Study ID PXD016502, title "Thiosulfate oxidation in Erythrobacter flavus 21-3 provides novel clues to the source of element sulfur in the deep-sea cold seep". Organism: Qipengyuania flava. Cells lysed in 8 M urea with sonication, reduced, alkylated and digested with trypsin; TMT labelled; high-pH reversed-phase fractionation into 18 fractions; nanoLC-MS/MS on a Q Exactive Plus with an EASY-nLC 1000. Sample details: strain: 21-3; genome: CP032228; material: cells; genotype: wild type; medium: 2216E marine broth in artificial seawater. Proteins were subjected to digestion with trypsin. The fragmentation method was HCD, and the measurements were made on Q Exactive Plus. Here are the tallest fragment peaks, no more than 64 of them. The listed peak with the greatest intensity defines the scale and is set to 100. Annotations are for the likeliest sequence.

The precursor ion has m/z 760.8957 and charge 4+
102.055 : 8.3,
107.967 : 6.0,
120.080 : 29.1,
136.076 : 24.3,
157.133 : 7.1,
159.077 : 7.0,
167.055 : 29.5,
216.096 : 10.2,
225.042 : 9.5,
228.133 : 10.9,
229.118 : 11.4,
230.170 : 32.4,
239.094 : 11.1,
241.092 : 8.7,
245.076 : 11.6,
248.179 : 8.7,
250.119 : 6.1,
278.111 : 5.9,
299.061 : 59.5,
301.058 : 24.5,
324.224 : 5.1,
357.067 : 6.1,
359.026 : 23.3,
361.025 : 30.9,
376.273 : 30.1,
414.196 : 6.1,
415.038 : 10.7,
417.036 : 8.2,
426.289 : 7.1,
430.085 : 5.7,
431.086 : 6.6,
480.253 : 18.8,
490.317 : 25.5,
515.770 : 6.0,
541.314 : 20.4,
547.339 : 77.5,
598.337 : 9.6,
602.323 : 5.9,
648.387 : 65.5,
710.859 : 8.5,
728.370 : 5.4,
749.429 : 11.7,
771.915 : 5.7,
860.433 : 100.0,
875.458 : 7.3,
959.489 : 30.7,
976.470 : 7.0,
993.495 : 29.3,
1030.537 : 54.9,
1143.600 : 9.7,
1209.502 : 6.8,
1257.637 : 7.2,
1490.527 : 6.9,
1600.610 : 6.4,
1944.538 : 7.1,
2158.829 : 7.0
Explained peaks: 376.273: y1, 490.317: y2, 547.339: y3, 648.387: y4, 749.429: y5, 993.495: y7, 426.289: b2, 541.314: b3, 598.337: b4, 860.433: b6, 959.489: b7, 1030.537: b8, 976.470: y7-NH3, 159.077: int(TG), 216.096: int(TN), 228.133: int(LN), 229.118: int(ID), 245.076: int(DE), 250.119: int(NY-CO), 278.111: int(NY), 414.196: int(NIDA), 102.055: immonium E, 120.080: immonium F, 136.076: immonium Y, 230.170: whole tag
First choice: [+229.1629]-PVDGFDVALNYTNIDAIDETTGNK[+229.1629] (99%)
Share of listed intensity explained: 63%; Cleavages seen: 12 of 23; Source protein: TonB-dependent receptor (D0Y83_00290, A0A5P6N7C1); Organism: Qipengyuania flava; Neutral mass: 3039.554 Da; Order not fixed by the main ion series: P1-V2, F5-D6, L9-I17, D18-E19